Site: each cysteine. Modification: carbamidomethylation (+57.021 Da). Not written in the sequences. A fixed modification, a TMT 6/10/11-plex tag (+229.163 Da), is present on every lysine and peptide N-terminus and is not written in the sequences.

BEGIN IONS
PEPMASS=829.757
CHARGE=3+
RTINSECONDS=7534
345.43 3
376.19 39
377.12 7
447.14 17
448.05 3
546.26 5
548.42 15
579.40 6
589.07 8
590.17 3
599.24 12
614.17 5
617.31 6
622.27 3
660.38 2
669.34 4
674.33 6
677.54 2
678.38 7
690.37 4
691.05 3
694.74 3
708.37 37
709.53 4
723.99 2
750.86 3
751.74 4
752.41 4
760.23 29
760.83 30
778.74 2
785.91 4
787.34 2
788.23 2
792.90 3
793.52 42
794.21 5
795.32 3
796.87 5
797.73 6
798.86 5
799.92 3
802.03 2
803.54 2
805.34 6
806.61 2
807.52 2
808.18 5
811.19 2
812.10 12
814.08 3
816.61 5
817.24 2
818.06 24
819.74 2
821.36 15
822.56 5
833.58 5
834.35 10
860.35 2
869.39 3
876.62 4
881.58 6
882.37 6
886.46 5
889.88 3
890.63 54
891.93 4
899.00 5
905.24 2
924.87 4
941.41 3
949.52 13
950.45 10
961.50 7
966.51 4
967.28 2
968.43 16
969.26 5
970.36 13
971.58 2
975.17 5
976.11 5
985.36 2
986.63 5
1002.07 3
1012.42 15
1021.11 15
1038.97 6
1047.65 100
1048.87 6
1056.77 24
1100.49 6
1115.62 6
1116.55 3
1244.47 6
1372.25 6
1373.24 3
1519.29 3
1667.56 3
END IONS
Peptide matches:
1) MANAGPNTNGSQFFICTAK - 0.99
Modifications: only the fixed ones; Monoisotopic mass: 2486.2452 Da; Share of listed intensity explained: 55%; Precursor neutral mass: 2486.249 Da; Order not shown by the fragments: M1-N3, P6-N7, T8-N9, G10-S11
Peaks accounted for:
1047.65 b_18-H2O++
890.63 b_15++
376.19 y_1
708.37 y_4
760.83 b_13++
1056.77 b_18++
447.14 y_2
968.43 y_6
548.42 y_3
821.36 y_5
1021.11 b_17++
1012.42 b_17-H2O++ or b_17-NH3++
970.36 b_16++
599.24 b_4-H2O
834.35 b_14++
377.12 y_1 M+1
617.31 b_4
1115.62 y_7
1100.49 b_9
1244.47 b_11
674.33 b_5
969.26 y_6 M+1
822.56 y_5 M+1
546.26 b_3
709.53 y_4 M+1
1116.55 y_7 M+1
448.05 y_2 M+1
802.03 y_12++

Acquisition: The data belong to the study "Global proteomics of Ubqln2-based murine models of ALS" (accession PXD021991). Species in the dataset: Homo sapiens and Mus musculus. The study asks how loss or mutation of the proteasome shuttle UBQLN2, linked to familial ALS/FTD, changes the proteome of mouse neural tissue. This dataset is one TMT10-plex of hippocampus from Ubqln2 knockout and wild-type littermate male mice. It was split into 12 high-pH reversed-phase fractions, each analysed by SPS-MS3. Conditions of this sample: material: hippocampus; tmt channels: Ubqln2 knockout and wild type littermates mixed; method: TMT10-plex SPS-MS3, Orbitrap Fusion; fraction: 3. Digested with trypsin. Fragmentation technique: CID. Fragment tolerance: 0.5 m/z.